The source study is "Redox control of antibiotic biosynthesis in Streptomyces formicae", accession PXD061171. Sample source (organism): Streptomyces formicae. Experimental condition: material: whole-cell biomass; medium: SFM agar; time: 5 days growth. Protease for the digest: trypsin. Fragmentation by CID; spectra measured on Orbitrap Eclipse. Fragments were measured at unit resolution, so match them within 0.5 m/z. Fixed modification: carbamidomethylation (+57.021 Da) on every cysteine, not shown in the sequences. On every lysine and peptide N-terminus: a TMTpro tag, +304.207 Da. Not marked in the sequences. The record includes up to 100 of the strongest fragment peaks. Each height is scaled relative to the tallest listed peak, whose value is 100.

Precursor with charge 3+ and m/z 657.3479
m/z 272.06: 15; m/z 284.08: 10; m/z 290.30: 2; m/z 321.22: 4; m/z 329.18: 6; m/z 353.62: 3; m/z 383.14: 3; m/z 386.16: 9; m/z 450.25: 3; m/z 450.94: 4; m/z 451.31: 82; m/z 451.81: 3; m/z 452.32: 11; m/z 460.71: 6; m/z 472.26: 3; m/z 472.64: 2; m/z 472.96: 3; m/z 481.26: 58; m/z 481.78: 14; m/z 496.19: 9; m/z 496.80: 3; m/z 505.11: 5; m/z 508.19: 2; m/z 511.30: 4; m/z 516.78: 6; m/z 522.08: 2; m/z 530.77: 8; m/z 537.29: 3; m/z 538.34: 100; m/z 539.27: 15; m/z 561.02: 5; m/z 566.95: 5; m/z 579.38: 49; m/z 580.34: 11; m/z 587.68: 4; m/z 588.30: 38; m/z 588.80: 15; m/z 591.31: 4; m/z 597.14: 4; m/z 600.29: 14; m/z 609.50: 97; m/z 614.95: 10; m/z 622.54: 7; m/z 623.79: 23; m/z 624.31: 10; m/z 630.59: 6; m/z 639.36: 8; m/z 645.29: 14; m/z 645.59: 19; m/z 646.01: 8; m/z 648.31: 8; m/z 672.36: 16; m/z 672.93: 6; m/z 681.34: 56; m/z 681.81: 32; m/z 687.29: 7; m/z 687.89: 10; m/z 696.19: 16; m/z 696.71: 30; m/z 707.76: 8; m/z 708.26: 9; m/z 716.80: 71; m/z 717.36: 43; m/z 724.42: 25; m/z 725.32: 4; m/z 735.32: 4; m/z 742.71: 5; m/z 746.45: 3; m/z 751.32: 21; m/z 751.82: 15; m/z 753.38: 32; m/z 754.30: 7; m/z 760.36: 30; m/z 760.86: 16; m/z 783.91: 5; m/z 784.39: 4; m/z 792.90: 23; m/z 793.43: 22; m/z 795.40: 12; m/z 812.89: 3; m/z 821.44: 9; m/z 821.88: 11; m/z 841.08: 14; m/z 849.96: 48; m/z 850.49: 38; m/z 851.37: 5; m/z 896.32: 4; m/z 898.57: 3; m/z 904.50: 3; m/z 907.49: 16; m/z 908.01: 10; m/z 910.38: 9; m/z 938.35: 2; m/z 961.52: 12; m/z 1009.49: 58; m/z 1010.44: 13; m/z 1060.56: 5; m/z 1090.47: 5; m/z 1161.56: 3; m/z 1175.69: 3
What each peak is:
  451.31 y(1)
  481.26 y(6)(2+)
  496.19 b(7)-H2O(2+)
  516.78 y(7)(2+)
  579.38 y(2)
  580.34 y(2) isotope
  696.71 b(11)(2+)
  751.32 b(12)-H2O(2+)
  793.43 y(4)
  938.35 b(6)
  961.52 y(6)
  1009.49 b(7)
  1010.44 b(7) isotope
Likeliest peptide: ETSDNSAPADVQK (0.95)
Mass error: -1.6 ppm; Backbone bonds with an ion: 5 of 12; Protein match: Small secreted protein (KY5_4363, A0A291QCF2); Organism: Streptomyces formicae; Observed mass: 1969.022 Da; Residues the ladder does not order: E1-S6, P8-A9, D10-V11